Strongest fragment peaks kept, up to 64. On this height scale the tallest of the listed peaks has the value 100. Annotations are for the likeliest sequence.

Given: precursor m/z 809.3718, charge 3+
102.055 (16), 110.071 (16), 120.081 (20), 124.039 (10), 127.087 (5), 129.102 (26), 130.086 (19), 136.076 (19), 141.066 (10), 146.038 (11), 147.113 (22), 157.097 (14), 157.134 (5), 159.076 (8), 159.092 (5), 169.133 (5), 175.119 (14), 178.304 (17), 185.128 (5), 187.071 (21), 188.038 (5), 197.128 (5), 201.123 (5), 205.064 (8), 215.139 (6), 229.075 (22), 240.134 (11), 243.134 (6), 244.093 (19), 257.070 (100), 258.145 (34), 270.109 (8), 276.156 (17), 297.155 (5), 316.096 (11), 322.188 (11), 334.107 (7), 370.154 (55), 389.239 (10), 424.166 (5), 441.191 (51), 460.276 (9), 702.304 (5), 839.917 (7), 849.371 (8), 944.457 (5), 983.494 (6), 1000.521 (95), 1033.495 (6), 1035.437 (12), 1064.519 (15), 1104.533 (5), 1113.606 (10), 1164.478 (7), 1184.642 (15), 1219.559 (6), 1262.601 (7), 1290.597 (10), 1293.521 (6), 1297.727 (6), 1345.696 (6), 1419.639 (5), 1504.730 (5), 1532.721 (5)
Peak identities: 102.055 immonium E, 120.081 immonium F, 129.102 a2, 130.086 y1-NH3, 147.113 y1, 157.097 b2, 258.145 a3, 276.156 y2, 389.239 y3, 460.276 y4, 839.917 y15^2, 1345.696 y12
Potential peptides: {"VGEGM[+15.9949]EEGEFTEAREDLAALEK": 0.90}
PTMs: oxidation on M5
Theoretical neutral mass: 2425.0955 Da
Precursor mass error: -0.8 ppm
Measured neutral mass: 2425.094 Da
Residues the ladder does not order: V1-G2, E3-E7, G8-F10, T11-A18

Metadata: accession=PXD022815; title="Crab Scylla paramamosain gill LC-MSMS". Sample origin: Scylla paramamosain. enzyme=trypsin. Instrument used: Orbitrap Fusion Lumos. Fragmentation used: HCD.